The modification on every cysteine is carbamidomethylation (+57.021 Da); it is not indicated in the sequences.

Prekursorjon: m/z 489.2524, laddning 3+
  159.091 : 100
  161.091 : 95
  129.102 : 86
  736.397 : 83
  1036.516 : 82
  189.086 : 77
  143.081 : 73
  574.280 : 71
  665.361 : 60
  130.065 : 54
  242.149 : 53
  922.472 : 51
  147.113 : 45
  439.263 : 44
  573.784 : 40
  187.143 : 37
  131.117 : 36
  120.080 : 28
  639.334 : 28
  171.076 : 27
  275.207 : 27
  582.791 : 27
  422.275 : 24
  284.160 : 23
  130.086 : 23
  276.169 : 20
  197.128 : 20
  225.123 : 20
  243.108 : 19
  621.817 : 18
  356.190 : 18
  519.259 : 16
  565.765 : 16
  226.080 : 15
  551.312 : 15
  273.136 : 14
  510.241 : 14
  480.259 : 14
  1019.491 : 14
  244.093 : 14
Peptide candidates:
#1 STLQNWANEFKK (0.99)
Formula: C66H100N18O20
Calculated mass: 1464.7361 Da
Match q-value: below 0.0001
Protein match: Chromatin-remodeling complex ATPase chain isw-1 (isw-1, P41877)
Protein positions: 191-202
Organism: Caenorhabditis elegans
Assigned peaks:
159.09 imm(W)
161.09 a2
129.10 y1-H2O
736.40 y6
1036.52 y8
189.09 b2
574.28 y9-NH3++
665.36 y5
242.15 internal-LQ
922.47 y7
147.11 y1
573.78 y9-H2O++
120.08 imm(F)
639.33 y10++
171.08 b2-H2O
275.21 y2
582.79 y9++
422.28 y3
284.16 b3-H2O
130.09 y1-NH3
276.17 internal-FK
243.11 internal-QN
356.19 internal-LQN
226.08 internal-NE-H2O
551.31 y4
1019.49 y8-NH3
244.09 internal-NE

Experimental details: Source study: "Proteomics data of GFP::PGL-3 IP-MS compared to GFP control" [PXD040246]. organism=Caenorhabditis elegans. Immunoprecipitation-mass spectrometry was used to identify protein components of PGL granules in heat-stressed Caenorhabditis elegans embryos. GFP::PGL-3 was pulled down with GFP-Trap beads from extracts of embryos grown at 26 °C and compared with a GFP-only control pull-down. Experimental condition: material: embryos; treatment: heat stress (26 °C); extract: GFP-Trap immunoprecipitation. Proteins were proteolysed with trypsin. The spectra come from Orbitrap Exploris 480, and fragmentation was by HCD.